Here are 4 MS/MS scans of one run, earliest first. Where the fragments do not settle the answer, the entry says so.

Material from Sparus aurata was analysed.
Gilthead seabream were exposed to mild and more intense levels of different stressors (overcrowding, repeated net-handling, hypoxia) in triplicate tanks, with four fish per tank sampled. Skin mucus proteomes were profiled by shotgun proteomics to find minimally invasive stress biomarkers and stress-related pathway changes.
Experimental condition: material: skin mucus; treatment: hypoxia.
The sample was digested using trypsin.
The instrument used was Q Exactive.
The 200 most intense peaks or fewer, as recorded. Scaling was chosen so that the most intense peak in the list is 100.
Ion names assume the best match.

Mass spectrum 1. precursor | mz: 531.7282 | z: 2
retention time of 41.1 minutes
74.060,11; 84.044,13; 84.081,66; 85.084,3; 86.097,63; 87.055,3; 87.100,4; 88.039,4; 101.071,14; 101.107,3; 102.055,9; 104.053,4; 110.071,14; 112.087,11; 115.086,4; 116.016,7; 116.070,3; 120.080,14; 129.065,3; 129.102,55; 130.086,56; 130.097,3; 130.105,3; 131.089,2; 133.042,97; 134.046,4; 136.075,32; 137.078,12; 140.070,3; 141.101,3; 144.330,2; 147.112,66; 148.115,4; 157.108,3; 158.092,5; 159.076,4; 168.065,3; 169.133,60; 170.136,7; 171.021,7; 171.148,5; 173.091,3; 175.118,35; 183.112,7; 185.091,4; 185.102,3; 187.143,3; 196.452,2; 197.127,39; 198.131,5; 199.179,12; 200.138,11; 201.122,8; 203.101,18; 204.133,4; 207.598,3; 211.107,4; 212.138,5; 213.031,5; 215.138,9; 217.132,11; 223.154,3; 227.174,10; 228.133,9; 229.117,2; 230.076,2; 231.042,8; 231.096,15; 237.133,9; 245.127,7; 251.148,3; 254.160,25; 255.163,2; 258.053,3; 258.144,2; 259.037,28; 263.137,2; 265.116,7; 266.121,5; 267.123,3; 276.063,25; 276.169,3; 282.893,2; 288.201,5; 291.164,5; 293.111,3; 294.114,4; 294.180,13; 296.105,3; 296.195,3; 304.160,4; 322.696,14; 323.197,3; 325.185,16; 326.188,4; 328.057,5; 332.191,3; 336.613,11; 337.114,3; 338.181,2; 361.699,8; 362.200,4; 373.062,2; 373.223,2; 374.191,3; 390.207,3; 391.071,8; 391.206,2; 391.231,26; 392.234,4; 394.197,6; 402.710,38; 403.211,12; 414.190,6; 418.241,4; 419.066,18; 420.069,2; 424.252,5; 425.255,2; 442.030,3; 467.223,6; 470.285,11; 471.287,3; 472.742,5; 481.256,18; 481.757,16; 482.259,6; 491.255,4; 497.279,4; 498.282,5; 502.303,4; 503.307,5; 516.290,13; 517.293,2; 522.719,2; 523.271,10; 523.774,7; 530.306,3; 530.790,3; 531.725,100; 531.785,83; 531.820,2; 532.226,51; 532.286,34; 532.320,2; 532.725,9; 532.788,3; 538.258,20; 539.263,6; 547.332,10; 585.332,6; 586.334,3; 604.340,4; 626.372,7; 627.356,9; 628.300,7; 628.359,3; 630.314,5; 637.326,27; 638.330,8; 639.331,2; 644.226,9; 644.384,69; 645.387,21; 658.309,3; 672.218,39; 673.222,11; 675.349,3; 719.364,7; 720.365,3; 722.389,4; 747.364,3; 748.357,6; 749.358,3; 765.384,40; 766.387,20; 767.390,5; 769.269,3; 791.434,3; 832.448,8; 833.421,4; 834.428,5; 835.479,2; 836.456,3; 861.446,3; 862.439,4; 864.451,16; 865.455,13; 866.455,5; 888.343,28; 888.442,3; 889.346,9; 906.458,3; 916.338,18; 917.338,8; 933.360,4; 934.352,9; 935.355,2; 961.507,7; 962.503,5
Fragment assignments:
y1 +K 147.112
y2 +F 294.180
y3 +P 391.231
y4 +R 547.332
y5 +P 644.384
y5^2 322.696
y6^2 +C[+57.0215] 402.710
b2 +C[+39.9949]D 259.037
b3 +C[+57.0215] 419.066
b5 +PR 672.218
b5^2 336.613
b6 +P 769.269
b7 +F 916.338
y1-H2O 129.102
y1-NH3 130.086
y2-H2O 276.169
y3-H2O 373.223
y5-NH3 627.356
y6-NH3^2 394.197
a1 116.016
a2 231.042
a3 391.071
a5 644.226
a7 888.343
parent-H2O^2 522.719
parent^2 531.725
int C[+57.0215]PR 414.190
int PRPF 498.282
immonium K-NH3 84.081
immonium D 88.039
immonium K 101.107
immonium R-NH3 112.087
immonium F 120.080
immonium C(cam) 133.042
immonium K-NH3 iso1 85.084
y1-H2O iso1 130.105
y1-NH3 iso1 131.089
immonium C(cam) iso1 134.046
y1 iso1 148.115
y5^2 iso1 323.197
b5^2 iso1 337.114
y3 iso1 392.234
y6^2 iso1 403.211
b3 iso1 420.069
parent^2 iso1 532.226
parent^2 iso2 532.725
y5-NH3 iso1 628.359
y5 iso1 645.387
b5 iso1 673.222
a7 iso1 889.346
b7 iso1 917.338
Candidate peptides:
1. C[+39.9949]DC[+57.0215]PRPFK (75%)
Observed mass: 1061.442 Da

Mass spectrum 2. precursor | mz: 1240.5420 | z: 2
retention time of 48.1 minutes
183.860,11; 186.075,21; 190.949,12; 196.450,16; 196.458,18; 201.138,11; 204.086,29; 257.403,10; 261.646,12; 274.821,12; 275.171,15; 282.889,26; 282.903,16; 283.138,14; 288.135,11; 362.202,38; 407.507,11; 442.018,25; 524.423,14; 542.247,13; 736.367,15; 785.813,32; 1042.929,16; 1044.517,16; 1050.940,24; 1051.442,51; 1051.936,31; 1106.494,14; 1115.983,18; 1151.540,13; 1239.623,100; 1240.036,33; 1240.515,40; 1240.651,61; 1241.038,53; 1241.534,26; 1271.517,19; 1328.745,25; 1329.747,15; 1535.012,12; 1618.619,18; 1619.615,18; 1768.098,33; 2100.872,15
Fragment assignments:
y2 +QK 275.171
y3 +S 362.202
y6 +TC[+57.0215]I 736.367
y10 1271.517
y13 +TMD 1618.619
y18 2100.872
y18^2 1050.940
parent^2 1240.036
int PGQ 283.138
y18^2 iso1 1051.442
y18^2 iso2 1051.936
y13 iso1 1619.615
Candidate peptides:
1. SYKPGQTVTMDC[+57.0215]NTC[+57.0215]TC[+57.0215]ISQK via the M+1 peak (90%)
Mods: carbamidomethylation on C12, carbamidomethylation on C15 and carbamidomethylation on C17 | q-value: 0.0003 | Protein: VWFD domain-containing protein (A0A671WTC0) | Observed mass: 2479.069 Da (M+1 peak) | Order not fixed by the main ion series: S1-K3, P4-V8, T9-D11, C12-C15, T16-I18, Q20-K21

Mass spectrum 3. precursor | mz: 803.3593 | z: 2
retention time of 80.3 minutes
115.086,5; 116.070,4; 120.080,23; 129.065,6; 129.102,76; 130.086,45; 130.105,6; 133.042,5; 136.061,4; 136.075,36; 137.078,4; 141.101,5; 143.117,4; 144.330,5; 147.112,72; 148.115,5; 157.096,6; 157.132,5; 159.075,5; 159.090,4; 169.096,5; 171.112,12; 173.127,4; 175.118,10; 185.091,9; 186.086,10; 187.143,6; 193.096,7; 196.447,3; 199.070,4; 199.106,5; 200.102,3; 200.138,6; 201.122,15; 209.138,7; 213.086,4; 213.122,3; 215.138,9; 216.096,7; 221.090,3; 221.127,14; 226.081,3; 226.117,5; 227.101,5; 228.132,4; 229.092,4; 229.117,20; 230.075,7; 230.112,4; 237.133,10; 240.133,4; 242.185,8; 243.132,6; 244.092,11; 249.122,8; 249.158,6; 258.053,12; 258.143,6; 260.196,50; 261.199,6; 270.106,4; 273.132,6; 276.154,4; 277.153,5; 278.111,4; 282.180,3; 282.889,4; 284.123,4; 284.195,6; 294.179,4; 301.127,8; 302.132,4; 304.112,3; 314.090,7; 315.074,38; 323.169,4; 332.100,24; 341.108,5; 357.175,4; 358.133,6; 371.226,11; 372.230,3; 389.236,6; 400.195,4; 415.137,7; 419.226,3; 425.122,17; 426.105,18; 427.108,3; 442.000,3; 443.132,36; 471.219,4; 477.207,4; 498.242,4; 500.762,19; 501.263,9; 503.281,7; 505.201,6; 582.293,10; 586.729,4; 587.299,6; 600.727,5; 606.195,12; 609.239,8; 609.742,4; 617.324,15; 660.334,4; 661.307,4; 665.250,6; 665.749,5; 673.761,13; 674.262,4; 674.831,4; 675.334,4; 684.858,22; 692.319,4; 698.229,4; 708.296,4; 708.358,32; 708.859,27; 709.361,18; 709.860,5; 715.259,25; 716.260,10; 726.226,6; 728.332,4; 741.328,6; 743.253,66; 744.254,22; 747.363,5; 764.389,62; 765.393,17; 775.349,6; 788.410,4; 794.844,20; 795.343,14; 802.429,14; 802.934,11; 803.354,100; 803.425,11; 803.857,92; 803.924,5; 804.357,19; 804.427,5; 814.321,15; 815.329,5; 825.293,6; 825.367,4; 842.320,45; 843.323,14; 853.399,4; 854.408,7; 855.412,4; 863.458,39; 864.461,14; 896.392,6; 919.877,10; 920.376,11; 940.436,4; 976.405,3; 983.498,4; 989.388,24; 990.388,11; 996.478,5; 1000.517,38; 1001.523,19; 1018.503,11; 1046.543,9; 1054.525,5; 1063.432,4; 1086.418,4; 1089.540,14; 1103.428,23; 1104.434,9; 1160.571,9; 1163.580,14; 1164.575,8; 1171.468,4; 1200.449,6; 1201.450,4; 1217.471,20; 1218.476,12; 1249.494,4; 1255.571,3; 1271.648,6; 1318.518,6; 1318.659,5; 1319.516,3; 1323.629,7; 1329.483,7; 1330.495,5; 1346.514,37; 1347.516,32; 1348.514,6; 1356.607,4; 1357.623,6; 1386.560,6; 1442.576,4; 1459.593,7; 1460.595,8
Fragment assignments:
y1 +K 147.112
y2 +L 260.196
y3 +E 389.236
y4 +N 503.281
y5 +N 617.324
y6 +F 764.389
y7 +V 863.458
y8 +H 1000.517
y8^2 500.762
y9 +Y 1163.580
y9^2 582.293
b3 +C[+57.0215]NG 332.100
b4 +Q[-17.0265] 443.132
b5 +Y 606.195
b6 +H 743.253
b7 +V 842.320
b8 +F 989.388
b9 +N 1103.428
b10 +N 1217.471
b10^2 609.239
b11 +E 1346.514
b11^2 673.761
b12 +L 1459.593
y1-H2O 129.102
y1-NH3 130.086
y2-H2O 242.185
y3-H2O 371.226
y6-NH3 747.363
y8-NH3 983.498
b2-NH3 258.053
b3-H2O 314.090
b3-NH3 315.074
b4-H2O 425.122
b4-NH3 426.105
b6-NH3 726.226
b7-NH3 825.293
b10-NH3 1200.449
b10-NH3^2 600.727
b11-NH3 1329.483
b11-NH3^2 665.250
b12-NH3 1442.576
a1 133.042
a4 415.137
a6 715.259
a7 814.321
a11 1318.518
parent-NH3^2 794.844
parent^2 803.354
int HV-CO 209.138
int EL-CO 215.138
int NE-CO 216.096
int NE-H2O 226.081
int NN 229.092
int HV 237.133
int EL 243.132
int NE 244.092
int YH-CO 273.132
int YH 301.127
int NEL 357.175
int NNE 358.133
int YHV 400.195
int NNEL 471.219
int HVFN 498.242
int FNNE 505.201
immonium F 120.080
immonium Y 136.075
y1-H2O iso1 130.105
immonium Y iso1 137.078
y1 iso1 148.115
y2 iso1 261.199
int YH iso1 302.132
y3-H2O iso1 372.230
b4-NH3 iso1 427.108
y8^2 iso1 501.263
b10^2 iso1 609.742
b11-NH3^2 iso1 665.749
b11^2 iso1 674.262
a6 iso1 716.260
b6 iso1 744.254
y6 iso1 765.393
parent-NH3^2 iso1 795.343
parent^2 iso1 803.857
parent^2 iso2 804.357
a7 iso1 815.329
b7 iso1 843.323
y7 iso1 864.461
b8 iso1 990.388
y8 iso1 1001.523
b9 iso1 1104.434
y9 iso1 1164.575
b10-NH3 iso1 1201.450
b10 iso1 1218.476
a11 iso1 1319.516
b11-NH3 iso1 1330.495
b11 iso1 1347.516
b11 iso2 1348.514
b12 iso1 1460.595
Candidate peptides:
1. C[+57.0215]NGQ[-17.0265]YHVFNNELK (65%)
2. C[+57.0215]N[-17.0265]GQYHVFNNELK (10%)
The doubt is over which residue is modified.
Observed mass: 1604.704 Da

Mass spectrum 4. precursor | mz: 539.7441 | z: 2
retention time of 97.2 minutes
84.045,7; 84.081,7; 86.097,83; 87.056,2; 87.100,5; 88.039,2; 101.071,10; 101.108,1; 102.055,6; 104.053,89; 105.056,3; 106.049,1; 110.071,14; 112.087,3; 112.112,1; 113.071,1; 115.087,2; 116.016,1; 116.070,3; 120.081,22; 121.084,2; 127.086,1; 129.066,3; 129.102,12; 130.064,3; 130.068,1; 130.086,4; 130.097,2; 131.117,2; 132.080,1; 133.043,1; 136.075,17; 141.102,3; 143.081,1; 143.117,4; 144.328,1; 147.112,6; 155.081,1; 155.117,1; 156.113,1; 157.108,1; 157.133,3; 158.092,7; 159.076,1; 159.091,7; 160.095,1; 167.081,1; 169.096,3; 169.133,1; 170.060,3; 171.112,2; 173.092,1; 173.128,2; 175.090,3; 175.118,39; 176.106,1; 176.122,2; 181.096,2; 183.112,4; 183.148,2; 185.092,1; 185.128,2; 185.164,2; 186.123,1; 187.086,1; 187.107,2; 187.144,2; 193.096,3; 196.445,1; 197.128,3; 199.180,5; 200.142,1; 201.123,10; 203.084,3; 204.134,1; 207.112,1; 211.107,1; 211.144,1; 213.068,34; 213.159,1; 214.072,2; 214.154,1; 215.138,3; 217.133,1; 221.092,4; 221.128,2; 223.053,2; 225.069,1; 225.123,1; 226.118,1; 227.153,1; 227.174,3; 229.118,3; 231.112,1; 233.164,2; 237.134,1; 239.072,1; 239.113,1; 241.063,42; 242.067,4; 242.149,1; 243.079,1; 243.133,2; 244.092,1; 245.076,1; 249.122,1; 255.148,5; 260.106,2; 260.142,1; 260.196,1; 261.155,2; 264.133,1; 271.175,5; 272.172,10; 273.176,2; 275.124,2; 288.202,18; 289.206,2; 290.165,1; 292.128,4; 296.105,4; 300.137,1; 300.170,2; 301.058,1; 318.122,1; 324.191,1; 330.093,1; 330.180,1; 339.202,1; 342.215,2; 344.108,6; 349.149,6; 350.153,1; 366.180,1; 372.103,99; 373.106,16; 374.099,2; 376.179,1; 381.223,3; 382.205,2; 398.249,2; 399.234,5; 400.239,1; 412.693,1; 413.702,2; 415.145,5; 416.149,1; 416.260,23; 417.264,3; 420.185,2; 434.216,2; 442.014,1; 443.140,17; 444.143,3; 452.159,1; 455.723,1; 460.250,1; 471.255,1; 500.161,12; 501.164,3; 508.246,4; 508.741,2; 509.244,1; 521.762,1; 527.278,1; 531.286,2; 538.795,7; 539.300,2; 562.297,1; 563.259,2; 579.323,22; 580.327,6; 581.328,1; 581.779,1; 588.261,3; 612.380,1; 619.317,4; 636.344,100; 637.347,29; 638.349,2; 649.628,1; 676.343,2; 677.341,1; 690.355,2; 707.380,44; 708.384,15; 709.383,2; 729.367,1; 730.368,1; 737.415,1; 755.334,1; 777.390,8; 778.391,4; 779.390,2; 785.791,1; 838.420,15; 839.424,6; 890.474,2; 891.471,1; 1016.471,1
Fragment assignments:
y1 +R 175.118
y2 +I 288.202
y3 +Q 416.260
y4 +Y 579.323
y4^2 290.165
y5 +G 636.344
y6 +A 707.380
y7 +M 838.420
b2 +C[+39.9949]P 241.063
b3 +M 372.103
b4 +A 443.140
b5 +G 500.161
y1-H2O 157.108
y1-NH3 158.092
y2-NH3 271.175
y3-H2O 398.249
y3-NH3 399.234
y4-NH3 562.297
y5-NH3 619.317
y6-NH3 690.355
b2-H2O 223.053
a1 116.016
a2 213.068
a3 344.108
a4 415.145
int AG 129.066
int MA-CO 175.090
int GY-CO 193.096
int MA 203.084
int QI-CO 214.154
int GY 221.092
int QI 242.149
int MAG 260.106
int YQ-CO 264.133
int YQ 292.128
int PMA 300.137
int GYQ 349.149
int AGYQ 420.185
immonium Q-NH3 84.045
immonium L/I 86.097
immonium Q 101.071
immonium M 104.053
immonium R-NH3 112.087
immonium Y 136.075
immonium L/I iso1 87.100
immonium M iso1 105.056
y1 iso1 176.122
a2 iso1 214.072
b2 iso1 242.067
y2 iso1 289.206
int GYQ iso1 350.153
b3 iso1 373.106
y3-NH3 iso1 400.239
a4 iso1 416.149
y3 iso1 417.264
b4 iso1 444.143
b5 iso1 501.164
y4 iso1 580.327
y4 iso2 581.328
y5 iso1 637.347
y5 iso2 638.349
y6 iso1 708.384
y6 iso2 709.383
y7 iso1 839.424
Candidate peptides:
1. C[+39.9949]PMAGYQIR (75%)
Observed mass: 1077.474 Da